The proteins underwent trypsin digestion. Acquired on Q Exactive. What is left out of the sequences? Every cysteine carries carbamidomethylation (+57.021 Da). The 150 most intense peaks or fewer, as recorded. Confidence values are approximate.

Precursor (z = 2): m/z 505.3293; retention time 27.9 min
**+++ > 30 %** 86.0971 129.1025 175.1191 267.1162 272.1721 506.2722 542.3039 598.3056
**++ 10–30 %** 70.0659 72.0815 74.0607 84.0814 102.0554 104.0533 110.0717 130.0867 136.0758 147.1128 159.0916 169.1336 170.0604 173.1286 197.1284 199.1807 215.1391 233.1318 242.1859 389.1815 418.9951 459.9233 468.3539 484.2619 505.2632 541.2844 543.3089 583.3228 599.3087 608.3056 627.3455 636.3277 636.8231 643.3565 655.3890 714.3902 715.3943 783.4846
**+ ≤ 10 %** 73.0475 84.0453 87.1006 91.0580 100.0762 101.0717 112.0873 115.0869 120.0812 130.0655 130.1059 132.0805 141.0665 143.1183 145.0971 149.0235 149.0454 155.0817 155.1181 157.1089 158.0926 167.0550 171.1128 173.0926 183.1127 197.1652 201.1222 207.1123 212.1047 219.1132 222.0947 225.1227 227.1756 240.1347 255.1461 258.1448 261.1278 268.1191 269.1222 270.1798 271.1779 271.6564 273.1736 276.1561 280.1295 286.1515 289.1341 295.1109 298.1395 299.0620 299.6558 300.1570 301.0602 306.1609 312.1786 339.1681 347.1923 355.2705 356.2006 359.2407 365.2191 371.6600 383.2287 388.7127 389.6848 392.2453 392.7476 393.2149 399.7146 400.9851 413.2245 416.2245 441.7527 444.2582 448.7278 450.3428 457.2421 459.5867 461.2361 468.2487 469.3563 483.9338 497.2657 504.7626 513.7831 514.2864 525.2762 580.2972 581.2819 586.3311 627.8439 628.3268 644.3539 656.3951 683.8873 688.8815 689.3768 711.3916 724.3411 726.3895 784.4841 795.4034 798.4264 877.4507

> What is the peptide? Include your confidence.
1) LLKLPAAQR, probability 0.95

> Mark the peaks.
70.0659 = P immonium; 84.0453 = Q-NH3 immonium; 84.0814 = K-NH3 immonium; 86.0971 = L/I immonium; 87.1006 = L/I immonium iso1; 101.0717 = Q immonium; 112.0873 = R-NH3 immonium; 157.1089 = y1-H2O; 158.0926 = y1-NH3; 175.1191 = y1; 199.1807 = a2; 227.1756 = b2; 240.1347 = int(PAA); 271.6564 = y5++; 286.1515 = y2-NH3; 355.2705 = b3; 392.2453 = y7++; 392.7476 = y7++ iso1; 450.3428 = b4-H2O; 468.3539 = b4; 469.3563 = b4 iso1; 525.2762 = y5-NH3; 542.3039 = y5; 543.3089 = y5 iso1; 655.3890 = y6; 656.3951 = y6 iso1; 783.4846 = y7; 784.4841 = y7 iso1

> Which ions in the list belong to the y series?
y1, y5, y6 and y7.

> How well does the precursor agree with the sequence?
The deviation from the calculated m/z of 505.3295 is -0.3 ppm.

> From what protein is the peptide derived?
Acyl-CoA synthetase, long-chain fatty acid:CoA ligase (FRAAL1640, Q0RQ81), residues 268 to 276.

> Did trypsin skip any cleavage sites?
Missed after K3; count 1.